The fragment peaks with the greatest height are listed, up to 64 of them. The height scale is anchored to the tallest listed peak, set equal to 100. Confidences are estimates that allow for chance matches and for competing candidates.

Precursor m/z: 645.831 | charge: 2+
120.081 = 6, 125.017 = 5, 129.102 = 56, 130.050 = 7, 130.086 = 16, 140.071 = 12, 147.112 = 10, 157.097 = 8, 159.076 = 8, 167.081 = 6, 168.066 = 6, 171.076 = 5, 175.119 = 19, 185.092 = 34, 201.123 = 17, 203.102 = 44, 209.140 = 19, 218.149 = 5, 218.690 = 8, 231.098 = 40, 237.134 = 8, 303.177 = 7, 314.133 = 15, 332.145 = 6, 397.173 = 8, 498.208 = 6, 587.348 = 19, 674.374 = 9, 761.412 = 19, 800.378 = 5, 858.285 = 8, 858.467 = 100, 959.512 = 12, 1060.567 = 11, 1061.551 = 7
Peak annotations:
* 175.119 = y1
* 587.348 = y5
* 674.374 = y6
* 761.412 = y7
* 858.467 = y8
* 959.512 = y9
* 1060.567 = y10
* 231.098 = b2
* 332.145 = b3
* 314.133 = b3-18
* 203.102 = a2
* 157.097 = internal-PS-28
* 167.081 = internal-PS-18
* 185.092 = internal-PS
Sequence: TETTPSSPTITR (confidence 99%)
Molecular formula: C53H91N15O22 | Calculated mass: 1289.6463 Da | Explained intensity: 60% | Bond coverage: 7 of 11 | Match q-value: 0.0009 | Observed mass: 1289.647 Da | Order not shown by the fragments: T1-E2, P8-T11

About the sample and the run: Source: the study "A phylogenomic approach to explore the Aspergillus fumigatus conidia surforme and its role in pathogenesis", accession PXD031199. Experimental condition: material: conidial surface peptides (trypsin shaving); medium: potato dextrose agar. Proteins were cut into peptides with trypsin. Instrument: Q Exactive HF.